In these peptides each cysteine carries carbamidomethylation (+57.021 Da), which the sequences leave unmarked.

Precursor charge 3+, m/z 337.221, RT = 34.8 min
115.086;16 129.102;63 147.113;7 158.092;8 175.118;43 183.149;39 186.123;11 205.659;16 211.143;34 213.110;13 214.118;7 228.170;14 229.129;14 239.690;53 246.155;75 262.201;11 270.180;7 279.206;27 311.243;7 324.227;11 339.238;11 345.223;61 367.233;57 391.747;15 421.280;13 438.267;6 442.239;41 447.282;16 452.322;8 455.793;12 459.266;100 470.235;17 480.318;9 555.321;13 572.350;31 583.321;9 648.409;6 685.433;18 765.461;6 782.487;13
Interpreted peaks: [(158.092, "y1-17"), (175.118, "y1"), (186.123, "internal NV-28"), (211.143, "b2-17"), (214.118, "internal NV"), (228.170, "b2"), (229.129, "y2-17"), (246.155, "y2"), (324.227, "internal PLL"), (339.238, "internal KPL"), (345.223, "y3"), (391.747, "y7^2+"), (421.280, "b4-17"), (438.267, "internal PLLN"), (442.239, "y4-17"), (447.282, "y8-17^2+"), (452.322, "internal KPLL"), (455.793, "y8^2+"), (459.266, "y4"), (555.321, "y5-17"), (572.350, "y5"), (648.409, "b6-17"), (685.433, "y6"), (765.461, "y7-17"), (782.487, "y7")]
Peptide: VKPLLNVAR - 99%
Elemental formula: C46H84N14O11; Calculated monoisotopic mass: 1008.6444 Da; Share of listed intensity explained: 63%; Backbone bonds with an ion: 8 of 8; From protein: Putative uncharacterized protein MYH16 (MYH16, Q9H6N6); Protein's organism: Homo sapiens; Neutral mass: 1008.641 Da

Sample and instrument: The sample originates from Homo sapiens. Proteolysis was carried out with trypsin. Spectra were acquired by HCD fragmentation.